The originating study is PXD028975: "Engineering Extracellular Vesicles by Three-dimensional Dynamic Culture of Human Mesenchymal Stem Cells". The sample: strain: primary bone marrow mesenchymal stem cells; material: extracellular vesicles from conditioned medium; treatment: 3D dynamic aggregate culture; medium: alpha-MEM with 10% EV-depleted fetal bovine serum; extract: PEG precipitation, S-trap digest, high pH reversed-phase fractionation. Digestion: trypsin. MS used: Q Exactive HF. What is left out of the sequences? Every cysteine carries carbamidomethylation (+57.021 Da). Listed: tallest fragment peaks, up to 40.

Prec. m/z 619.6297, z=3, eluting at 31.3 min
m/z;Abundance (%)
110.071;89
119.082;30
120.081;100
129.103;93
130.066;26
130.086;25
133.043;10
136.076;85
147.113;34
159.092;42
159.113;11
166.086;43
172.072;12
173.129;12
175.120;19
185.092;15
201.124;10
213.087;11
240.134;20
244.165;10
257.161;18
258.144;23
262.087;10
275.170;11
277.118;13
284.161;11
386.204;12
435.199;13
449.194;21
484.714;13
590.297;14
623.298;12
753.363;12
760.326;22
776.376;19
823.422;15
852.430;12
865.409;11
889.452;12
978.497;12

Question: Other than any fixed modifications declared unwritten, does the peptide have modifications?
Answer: No, none.

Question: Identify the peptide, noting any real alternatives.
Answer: {"KQDWSDHAIWWEQK": "99%"}

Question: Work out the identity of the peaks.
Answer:
147.113	y1
275.170	y2
590.297	y4
776.376	y5
889.452	y6
257.161	b2
760.326	b6
449.194	b7++
484.714	b8++
129.103	y1-H2O
130.086	y1-NH3
258.144	y2-NH3
386.204	y3-H2O
240.134	b2-NH3
120.081	b2-H2O++
110.071	imm. H
159.092	imm. W

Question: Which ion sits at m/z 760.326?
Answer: m/z 760.326: b6, the first 6 residues (KQDWSD), charge 1+.

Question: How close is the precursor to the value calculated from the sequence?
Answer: Using the theoretical m/z of 619.6287, one obtains an error of +1.7 ppm.

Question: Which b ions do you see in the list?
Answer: b2, b6, b7 and b8.